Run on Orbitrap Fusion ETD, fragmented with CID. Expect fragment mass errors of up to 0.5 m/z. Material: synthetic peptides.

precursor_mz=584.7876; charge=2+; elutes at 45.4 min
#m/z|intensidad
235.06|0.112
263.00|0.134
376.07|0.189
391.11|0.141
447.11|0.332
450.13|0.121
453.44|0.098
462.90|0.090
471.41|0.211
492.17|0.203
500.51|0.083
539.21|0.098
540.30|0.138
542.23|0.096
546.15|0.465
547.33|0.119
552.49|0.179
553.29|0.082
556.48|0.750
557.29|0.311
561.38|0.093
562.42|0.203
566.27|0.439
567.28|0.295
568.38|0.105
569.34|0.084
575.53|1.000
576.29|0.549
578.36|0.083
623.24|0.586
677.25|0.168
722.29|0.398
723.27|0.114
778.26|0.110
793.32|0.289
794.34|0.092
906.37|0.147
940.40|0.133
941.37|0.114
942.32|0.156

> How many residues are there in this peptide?
The peptide is 10 residues long.

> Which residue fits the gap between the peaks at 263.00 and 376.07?
Difference 113.07, in line with leucine or isoleucine (L/I) (residue mass 113.08).

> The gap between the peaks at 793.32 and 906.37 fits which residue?
The residue matching the gap of 113.05 is leucine or isoleucine (L/I), residue mass 113.08.

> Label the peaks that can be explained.
235.06 → a2
263.00 → b2
376.07 → b3
391.11 → y3
447.11 → b4
492.17 → y4
546.15 → b5
547.33 → b5 isotope
575.53 → precursor-H2O^2+
623.24 → y5
677.25 → b6
722.29 → y6
723.27 → y6 isotope
778.26 → b7
793.32 → y7
794.34 → y7 isotope
906.37 → y8

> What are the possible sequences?
DFLAVMTDTR [very high]

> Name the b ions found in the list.
b2, b3, b4, b5, b6 and b7.

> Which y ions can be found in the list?
y3, y4, y5, y6, y7 and y8.

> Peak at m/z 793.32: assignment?
The annotation at m/z 793.32 is y7, which stands for the last 7 residues (AVMTDTR), charge 1+.